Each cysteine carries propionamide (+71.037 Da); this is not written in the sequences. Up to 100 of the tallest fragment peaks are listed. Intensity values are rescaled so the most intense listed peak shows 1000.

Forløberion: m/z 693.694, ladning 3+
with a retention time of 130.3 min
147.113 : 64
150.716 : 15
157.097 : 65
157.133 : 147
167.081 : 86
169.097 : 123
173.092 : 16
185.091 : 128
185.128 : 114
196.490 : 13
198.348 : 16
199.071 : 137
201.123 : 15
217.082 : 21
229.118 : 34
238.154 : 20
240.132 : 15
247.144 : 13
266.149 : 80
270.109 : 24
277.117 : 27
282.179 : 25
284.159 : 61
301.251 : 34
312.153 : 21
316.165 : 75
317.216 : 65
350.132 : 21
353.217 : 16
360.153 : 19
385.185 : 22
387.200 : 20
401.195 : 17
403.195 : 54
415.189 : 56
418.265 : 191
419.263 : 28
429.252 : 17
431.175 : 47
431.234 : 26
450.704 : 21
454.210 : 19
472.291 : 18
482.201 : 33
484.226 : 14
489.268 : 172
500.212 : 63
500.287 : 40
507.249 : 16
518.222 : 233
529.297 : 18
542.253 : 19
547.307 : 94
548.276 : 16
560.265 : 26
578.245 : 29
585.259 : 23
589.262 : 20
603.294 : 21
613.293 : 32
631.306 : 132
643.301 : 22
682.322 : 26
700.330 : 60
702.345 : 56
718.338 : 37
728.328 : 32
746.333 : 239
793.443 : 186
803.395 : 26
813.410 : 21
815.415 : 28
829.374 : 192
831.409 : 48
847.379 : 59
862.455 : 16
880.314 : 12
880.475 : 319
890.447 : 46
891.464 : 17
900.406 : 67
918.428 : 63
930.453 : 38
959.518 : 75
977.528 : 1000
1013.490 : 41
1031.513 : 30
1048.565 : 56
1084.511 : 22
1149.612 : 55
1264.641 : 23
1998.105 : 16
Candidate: LAPAFSDLDTAPSVFETGIK - very high
PTMs: none
Elemental formula: C95H147N21O31
Calculated monoisotopic mass: 2078.0572 Da
Share of listed intensity explained: 71%
Bonds covered: 15 of 19
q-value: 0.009
Protein match: ATP synthase subunit beta, chloroplastic (atpB, R9ZU48)
Protein positions: 118-137
Residues the ladder does not order: L1-A2, S6-D7, V14-F15, G18-I19
Assigned peaks:
y1: 147.11
int PS-CO: 157.10
a2: 157.13
int PS-H2O: 167.08
int AP: 169.10
int TA: 173.09
int PS: 185.09
b2: 185.13
int DT-H2O: 199.07
y4-NH3++: 201.12
int DT: 217.08
int DL: 229.12
int APA: 240.13
int VF: 247.14
int PSV-H2O: 266.15
int FE: 277.12
b3: 282.18
int PSV: 284.16
int PAF: 316.17
y3: 317.22
int FSD: 350.13
b4: 353.22
int APAF: 387.20
int PAFS: 403.20
y4: 418.27
int SDLD: 431.18
a5: 472.29
y9++: 489.27
b5: 500.29
int PAFSD: 518.22
y5-H2O: 529.30
y5: 547.31
int PAFSDL: 631.31
b7: 702.35
y7: 793.44
y8: 880.48
y17-H2O++: 890.45
b9: 930.45
y9-H2O: 959.52
y9: 977.53
b10-H2O: 1013.49
y10: 1048.57
y11: 1149.61
y12: 1264.64

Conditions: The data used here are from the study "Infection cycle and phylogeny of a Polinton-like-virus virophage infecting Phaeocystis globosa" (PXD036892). The study isolates and characterises a virophage (PgVV-14T) that co-infects the alga Phaeocystis globosa together with the giant virus PgV-14T. Proteomics was done on purified viral particles, a virophage-only lysate, and infected versus control cells at early, middle and late infection (4, 6 and 8 h). Experimental condition: method: Q Exactive HF. Digestion enzyme: trypsin. Peptides were fragmented with HCD.